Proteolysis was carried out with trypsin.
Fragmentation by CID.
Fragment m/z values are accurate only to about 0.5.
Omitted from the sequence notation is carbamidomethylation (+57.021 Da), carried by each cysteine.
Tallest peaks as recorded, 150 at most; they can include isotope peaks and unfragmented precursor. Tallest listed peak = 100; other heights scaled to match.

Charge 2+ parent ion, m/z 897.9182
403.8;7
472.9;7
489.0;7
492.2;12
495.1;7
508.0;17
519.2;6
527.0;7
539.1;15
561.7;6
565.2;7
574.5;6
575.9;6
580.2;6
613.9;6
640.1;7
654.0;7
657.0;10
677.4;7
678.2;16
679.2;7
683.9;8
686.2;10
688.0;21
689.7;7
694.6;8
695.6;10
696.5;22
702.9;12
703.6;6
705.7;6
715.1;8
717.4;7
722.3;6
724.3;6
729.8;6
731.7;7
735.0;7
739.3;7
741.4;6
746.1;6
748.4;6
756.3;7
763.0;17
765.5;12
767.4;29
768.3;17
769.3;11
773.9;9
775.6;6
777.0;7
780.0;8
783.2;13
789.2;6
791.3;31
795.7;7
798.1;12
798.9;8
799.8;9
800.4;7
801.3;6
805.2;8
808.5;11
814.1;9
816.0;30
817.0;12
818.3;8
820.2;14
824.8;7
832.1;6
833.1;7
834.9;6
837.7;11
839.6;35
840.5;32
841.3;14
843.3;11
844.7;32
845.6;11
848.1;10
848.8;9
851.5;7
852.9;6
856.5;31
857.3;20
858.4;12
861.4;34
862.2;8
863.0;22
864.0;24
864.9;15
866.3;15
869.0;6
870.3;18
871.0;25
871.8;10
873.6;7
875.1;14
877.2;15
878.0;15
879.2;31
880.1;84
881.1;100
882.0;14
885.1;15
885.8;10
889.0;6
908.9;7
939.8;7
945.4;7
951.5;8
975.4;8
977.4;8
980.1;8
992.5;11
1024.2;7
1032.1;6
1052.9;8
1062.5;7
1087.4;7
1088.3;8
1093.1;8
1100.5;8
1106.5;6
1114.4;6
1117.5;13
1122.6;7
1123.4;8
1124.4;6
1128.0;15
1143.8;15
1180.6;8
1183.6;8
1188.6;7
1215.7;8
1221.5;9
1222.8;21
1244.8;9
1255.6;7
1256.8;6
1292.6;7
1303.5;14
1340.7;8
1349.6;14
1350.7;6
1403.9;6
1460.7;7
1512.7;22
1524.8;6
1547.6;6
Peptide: NPAYQDESVLWTESR - strong, 90%
PTMs: none; Chemical formula: C78H115N21O28; Explained intensity: 9%; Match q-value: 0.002; Observed mass: 1793.822 Da; Specificity: one end was not made by the enzyme; Order taken from the database: N1-A3, S8-V9, T12-R15
Interpreted peaks: 492.2 is y4 | 678.2 is y5 | 679.2 is y5 isotope | 791.3 is y6 | 977.4 is y8 | 1100.5 is b10-NH3 | 1106.5 is y9 | 1117.5 is b10 | 1221.5 is y10 | 1303.5 is b11 | 1349.6 is y11 | 1350.7 is y11 isotope | 1512.7 is y12